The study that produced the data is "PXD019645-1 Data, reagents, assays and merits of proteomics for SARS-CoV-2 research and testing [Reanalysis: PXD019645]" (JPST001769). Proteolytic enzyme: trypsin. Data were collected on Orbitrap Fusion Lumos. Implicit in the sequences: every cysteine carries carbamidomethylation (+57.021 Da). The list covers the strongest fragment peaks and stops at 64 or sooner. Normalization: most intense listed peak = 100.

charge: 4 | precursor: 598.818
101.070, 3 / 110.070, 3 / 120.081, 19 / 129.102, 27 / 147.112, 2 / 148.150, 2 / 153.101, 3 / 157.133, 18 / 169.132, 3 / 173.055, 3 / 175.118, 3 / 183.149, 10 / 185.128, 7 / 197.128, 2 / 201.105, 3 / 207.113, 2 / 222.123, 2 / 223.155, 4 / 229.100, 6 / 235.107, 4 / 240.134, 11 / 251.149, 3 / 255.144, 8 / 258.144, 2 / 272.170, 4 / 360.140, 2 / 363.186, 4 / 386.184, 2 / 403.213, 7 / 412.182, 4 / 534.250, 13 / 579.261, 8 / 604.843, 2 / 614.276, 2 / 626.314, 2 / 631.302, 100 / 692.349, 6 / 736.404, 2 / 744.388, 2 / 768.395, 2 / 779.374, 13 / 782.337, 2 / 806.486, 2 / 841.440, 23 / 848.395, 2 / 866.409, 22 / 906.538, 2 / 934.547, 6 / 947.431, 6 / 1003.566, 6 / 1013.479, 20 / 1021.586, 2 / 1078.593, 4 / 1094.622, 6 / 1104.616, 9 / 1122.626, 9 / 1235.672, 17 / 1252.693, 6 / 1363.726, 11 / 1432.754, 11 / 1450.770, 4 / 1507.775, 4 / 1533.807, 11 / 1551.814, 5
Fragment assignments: {"immonium Q": 101.070, "PV-CO internal": 169.132, "b2": 173.055, "y1": 175.118, "PV internal": 197.128, "PM-CO internal": 201.105, "PM internal": 229.100, "EK-H2O internal": 240.134, "y2-NH3": 255.144, "EK internal": 258.144, "y2": 272.170, "PMM internal": 360.140, "y3-NH3": 386.184, "y3": 403.213, "b4-H2O": 412.182, "y4": 534.250, "y5-NH3": 614.276, "b6": 626.314, "y5": 631.302, "y6": 744.388, "y7": 841.440, "b12": 1235.672, "b13": 1363.726, "b14-H2O": 1432.754, "b14": 1450.770, "b15-H2O": 1533.807, "b15": 1551.814}
Putative peptide: GDEKPVASVRPVQSTPIPMMPR (high, 99%)
PTMs: none | Molecular formula: C103H174N30O31S2 | Cleavages seen: 12 of 21 | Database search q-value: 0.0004 | Observed mass: 2391.243 Da | Residues the ladder does not order: G1-D2, E3-V6, A7-V12